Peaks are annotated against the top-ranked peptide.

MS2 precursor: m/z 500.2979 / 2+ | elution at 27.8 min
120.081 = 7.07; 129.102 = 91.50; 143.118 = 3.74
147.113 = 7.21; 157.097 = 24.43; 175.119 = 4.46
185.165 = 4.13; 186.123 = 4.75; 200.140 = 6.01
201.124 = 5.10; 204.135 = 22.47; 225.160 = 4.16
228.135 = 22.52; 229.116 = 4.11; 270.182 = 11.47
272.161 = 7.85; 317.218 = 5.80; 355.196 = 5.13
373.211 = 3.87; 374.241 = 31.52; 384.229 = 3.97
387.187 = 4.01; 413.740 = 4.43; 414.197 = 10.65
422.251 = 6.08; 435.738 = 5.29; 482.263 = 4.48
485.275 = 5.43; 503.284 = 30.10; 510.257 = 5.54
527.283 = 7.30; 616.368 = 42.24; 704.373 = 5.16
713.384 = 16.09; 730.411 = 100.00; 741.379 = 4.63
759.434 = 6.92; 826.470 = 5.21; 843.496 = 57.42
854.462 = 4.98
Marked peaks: 147.113 = y1+, 204.135 = y2+, 317.218 = y3+, 374.241 = y4+, 503.284 = y5+, 616.368 = y6+, 730.411 = y7+, 843.496 = y8+, 422.251 = y8++, 157.097 = b2+, 270.182 = b3+, 384.229 = b4+, 186.123 = y2-H2O+, 485.275 = y5-H2O+, 713.384 = y7-NH3+, 826.470 = y8-NH3+, 413.740 = y8-NH3++, 129.102 = a2+, 200.140 = int. IN-CO, 228.135 = int. IN, 414.197 = int. NLEG
First choice: GVINLEGIGK
Posterior probability: 0.99
Alternatives: -
Modified residues: none; Formula: C44H78N12O14; Monoisotopic mass: 998.5760 Da; Matched intensity: 84%; Bond coverage: 8 of 9; Protein: UPF0285 protein MMP0642 (MMP0642, Q6LZI6); Residues: 78-87; Protein's organism: Methanococcus maripaludis; Measured neutral mass: 998.581 Da

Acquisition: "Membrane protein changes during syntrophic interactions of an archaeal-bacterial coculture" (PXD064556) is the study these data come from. Species in the dataset: Nitratidesulfovibrio vulgaris str. Hildenborough and Methanococcus maripaludis S2. The digesting enzyme was trypsin. Recorded with HCD fragmentation (instrument: Orbitrap Exploris 480).